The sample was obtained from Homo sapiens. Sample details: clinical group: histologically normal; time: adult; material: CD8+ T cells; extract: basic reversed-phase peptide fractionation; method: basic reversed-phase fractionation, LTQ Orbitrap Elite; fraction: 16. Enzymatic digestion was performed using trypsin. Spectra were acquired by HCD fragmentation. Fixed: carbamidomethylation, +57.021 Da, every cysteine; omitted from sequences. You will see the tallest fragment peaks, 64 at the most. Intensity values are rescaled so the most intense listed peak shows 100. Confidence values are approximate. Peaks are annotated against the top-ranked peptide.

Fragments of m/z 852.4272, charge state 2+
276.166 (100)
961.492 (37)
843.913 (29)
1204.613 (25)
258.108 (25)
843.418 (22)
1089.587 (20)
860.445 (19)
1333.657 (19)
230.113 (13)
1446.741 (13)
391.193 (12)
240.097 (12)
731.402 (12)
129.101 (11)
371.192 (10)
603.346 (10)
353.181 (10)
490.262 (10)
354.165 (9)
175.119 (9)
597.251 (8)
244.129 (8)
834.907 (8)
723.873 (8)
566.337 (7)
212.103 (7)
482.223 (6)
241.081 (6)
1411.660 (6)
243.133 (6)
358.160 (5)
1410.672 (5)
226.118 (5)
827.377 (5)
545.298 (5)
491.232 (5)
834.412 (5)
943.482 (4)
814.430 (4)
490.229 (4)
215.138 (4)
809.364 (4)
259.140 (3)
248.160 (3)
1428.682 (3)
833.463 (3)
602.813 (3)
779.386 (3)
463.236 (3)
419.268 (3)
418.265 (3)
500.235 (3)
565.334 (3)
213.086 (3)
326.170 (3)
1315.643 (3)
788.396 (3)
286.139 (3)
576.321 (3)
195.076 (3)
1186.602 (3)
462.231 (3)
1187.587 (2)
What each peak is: y1+ at 175.119, y2+ at 276.166, y3+ at 391.193, y4+ at 490.262, y5+ at 603.346, y6+ at 731.402, y7+ at 860.445, y8+ at 961.492, y9+ at 1089.587, y9++ at 545.298, y10+ at 1204.613, y10++ at 602.813, y11+ at 1333.657, y12+ at 1446.741, y12++ at 723.873, y13++ at 788.396, b2+ at 258.108, b3+ at 371.192, b4+ at 500.235, b12+ at 1428.682, y2-NH3+ at 259.140, y8-H2O+ at 943.482, y10-H2O+ at 1186.602, y10-NH3+ at 1187.587, y11-H2O+ at 1315.643, y13-H2O++ at 779.386, b2-H2O+ at 240.097, b2-NH3+ at 241.081, b3-H2O+ at 353.181, b3-NH3+ at 354.165, b4-H2O+ at 482.223, b5-H2O+ at 597.251, b7-NH3+ at 827.377, b12-H2O+ at 1410.672, b12-NH3+ at 1411.660, a2+ at 230.113, parent-H2O++ at 843.418, parent-NH3++ at 843.913, int. EL-CO at 215.138, int. EL at 243.133, int. DK at 244.129, int. LED at 358.160
Plausible peptides:
1. QELEDKTEQLVDTR	99%
Modifications: none
Molecular formula: C70H118N20O29
Calculated monoisotopic mass: 1702.8374 Da
Error: +1.5 ppm
Residues the ladder does not order: none